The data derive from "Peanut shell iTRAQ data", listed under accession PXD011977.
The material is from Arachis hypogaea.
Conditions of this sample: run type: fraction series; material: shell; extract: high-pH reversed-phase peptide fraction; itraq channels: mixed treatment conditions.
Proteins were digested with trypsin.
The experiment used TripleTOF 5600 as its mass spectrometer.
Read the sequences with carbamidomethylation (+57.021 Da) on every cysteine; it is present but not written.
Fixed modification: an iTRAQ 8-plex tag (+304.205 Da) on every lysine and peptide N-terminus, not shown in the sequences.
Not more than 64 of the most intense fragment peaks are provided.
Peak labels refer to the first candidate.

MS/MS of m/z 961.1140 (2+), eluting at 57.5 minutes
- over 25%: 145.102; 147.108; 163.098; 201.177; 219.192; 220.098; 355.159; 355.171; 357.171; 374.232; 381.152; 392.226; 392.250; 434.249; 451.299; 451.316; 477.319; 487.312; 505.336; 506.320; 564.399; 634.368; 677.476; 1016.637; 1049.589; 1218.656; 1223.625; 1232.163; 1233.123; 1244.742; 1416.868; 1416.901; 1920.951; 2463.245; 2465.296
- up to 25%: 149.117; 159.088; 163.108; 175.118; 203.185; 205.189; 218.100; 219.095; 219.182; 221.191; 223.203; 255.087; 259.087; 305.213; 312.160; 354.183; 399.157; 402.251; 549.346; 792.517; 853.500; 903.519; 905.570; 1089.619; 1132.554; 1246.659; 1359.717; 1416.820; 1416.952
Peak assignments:
451.316	y1
505.336	b2
392.250	b1
677.476	y3
487.312	b2-H2O
564.399	y2
1416.901	y10
1244.742	b9
1016.637	b7
792.517	y4
305.213	intact tag
Putative IDs:
  SLPLSTLIDILK 99%
Bond coverage: 7 of 11; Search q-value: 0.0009; Source protein: Peptidase C14 caspase domain-containing protein (Ahy_B01g056446, A0A445AYU9); Protein positions: 227-238; Taxon: Arachis hypogaea